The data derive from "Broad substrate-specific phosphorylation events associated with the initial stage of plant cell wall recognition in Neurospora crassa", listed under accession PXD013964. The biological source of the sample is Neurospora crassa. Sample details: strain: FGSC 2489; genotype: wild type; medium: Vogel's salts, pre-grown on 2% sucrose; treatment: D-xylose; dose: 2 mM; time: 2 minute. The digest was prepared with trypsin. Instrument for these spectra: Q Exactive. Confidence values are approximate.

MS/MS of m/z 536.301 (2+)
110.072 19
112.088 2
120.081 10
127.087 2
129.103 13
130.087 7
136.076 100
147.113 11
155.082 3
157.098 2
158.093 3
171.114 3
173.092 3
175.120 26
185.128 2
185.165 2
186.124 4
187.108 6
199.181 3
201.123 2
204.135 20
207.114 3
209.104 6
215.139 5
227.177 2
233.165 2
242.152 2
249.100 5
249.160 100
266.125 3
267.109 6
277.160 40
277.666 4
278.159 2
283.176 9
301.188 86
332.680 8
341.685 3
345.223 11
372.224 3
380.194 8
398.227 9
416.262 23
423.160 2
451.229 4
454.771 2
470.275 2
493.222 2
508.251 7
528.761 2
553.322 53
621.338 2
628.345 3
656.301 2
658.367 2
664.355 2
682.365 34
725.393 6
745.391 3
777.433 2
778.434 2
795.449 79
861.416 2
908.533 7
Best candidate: YILEHAGIR
How sure: 99%
Mods: none
Formula: C49H78N14O13
Monoisotopic mass: 1070.5873 Da
Bonds covered: 7 of 8
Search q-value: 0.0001
Protein match: Fatty acid synthase subunit alpha (cel-1, V5IMT9)
Location: 1065-1073
Protein's organism: Neurospora crassa
Labelled peaks:
- imm H, 110.072
- imm R-NH3, 112.088
- imm Y, 136.076
- y1-NH3, 158.093
- GI internal, 171.114
- y1, 175.120
- IL-CO internal, 199.181
- HA internal, 209.104
- IL internal, 227.177
- AGI internal, 242.152
- EH-H2O internal, 249.100
- a2, 249.160
- HAG internal, 266.125
- EH internal, 267.109
- y6-H2O^2, 332.680
- y6^2, 341.685
- y3, 345.223
- LEH internal, 380.194
- y7^2, 398.227
- y4, 416.262
- LEHA internal, 451.229
- y8^2, 454.771
- y5, 553.322
- y6-H2O, 664.355
- y6, 682.365
- y7-H2O, 777.433
- y7, 795.449
- y8, 908.533